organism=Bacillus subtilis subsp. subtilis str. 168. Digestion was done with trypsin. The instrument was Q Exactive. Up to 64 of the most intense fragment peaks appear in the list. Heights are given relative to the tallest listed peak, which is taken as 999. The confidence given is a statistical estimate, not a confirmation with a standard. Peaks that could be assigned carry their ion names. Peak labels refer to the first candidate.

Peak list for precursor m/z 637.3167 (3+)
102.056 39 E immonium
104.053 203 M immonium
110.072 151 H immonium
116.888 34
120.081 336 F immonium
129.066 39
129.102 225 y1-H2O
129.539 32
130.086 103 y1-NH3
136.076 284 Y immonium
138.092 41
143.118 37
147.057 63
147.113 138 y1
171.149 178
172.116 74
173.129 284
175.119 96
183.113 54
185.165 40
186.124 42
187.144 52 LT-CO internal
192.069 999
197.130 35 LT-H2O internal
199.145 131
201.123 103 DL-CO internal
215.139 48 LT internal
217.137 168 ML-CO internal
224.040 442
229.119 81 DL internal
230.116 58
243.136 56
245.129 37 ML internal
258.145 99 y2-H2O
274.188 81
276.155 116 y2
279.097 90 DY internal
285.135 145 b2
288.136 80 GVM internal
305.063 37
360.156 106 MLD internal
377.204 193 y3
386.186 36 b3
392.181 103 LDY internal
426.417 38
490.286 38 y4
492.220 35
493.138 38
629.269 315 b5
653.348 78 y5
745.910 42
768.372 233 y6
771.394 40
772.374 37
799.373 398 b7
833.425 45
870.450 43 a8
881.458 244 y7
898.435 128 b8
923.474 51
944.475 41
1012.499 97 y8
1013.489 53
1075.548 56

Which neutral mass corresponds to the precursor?
M = (m/z − 1.00728) × 3 = 1908.928 Da.

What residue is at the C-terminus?
The residue is lysine (K).

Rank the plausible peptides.
HFTQDLGVMLDYLTEK [confident, 99%]

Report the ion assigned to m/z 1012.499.
m/z 1012.499 is assigned as y8, that is, the last 8 residues (MLDYLTEK), charge 1+.

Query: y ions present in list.
y1, y2, y3, y4, y5, y6, y7 and y8.

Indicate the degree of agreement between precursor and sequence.
m/z calculated: 637.3170. Resulting error: -0.5 ppm.

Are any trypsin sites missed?
None present.